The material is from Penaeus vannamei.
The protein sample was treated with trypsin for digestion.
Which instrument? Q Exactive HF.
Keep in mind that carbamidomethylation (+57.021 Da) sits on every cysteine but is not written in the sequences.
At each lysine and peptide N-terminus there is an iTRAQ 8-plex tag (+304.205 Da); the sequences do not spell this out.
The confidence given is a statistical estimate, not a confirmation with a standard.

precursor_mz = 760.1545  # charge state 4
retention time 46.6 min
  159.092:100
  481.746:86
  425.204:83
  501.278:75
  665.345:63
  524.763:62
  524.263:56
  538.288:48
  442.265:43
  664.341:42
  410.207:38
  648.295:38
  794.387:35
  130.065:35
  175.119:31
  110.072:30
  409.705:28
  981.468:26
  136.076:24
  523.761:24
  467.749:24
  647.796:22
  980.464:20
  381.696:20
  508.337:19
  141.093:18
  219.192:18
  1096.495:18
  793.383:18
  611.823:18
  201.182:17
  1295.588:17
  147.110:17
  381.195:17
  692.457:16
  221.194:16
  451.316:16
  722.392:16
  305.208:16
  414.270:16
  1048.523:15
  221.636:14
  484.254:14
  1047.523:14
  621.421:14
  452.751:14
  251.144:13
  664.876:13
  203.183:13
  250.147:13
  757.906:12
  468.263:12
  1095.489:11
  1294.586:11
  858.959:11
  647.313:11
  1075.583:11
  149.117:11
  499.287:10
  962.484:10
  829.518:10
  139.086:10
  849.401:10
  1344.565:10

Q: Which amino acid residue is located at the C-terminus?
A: That is lysine (K).

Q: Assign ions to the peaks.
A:
451.316  y1 +K
508.337  y2 +G
621.421  y3 +L
692.457  y4 +A
829.518  y5 +H
664.876  y10(2+)
722.392  y11(2+) +N(deam)
757.906  y12(2+) +A
858.959  y14(2+) +TT
849.401  b4
425.204  b4(2+)
962.484  b5 +L
481.746  b5(2+)
538.288  b6(2+) +L
611.823  b7(2+) +F
442.265  y6-NH3(2+)
110.072  imm H
136.076  imm Y

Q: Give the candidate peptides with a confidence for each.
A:
#1 YHEDLLFVTTAN(deam)GIEEAHALGK [98%]

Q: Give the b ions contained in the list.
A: b4, b5, b6 and b7.

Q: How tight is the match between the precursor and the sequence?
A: m/z calculated: 760.1577. Resulting error: -4.2 ppm.

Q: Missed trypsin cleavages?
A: Missed cleavages: none.

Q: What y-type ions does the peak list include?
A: y1, y2, y3, y4, y5, y10, y11, y12 and y14.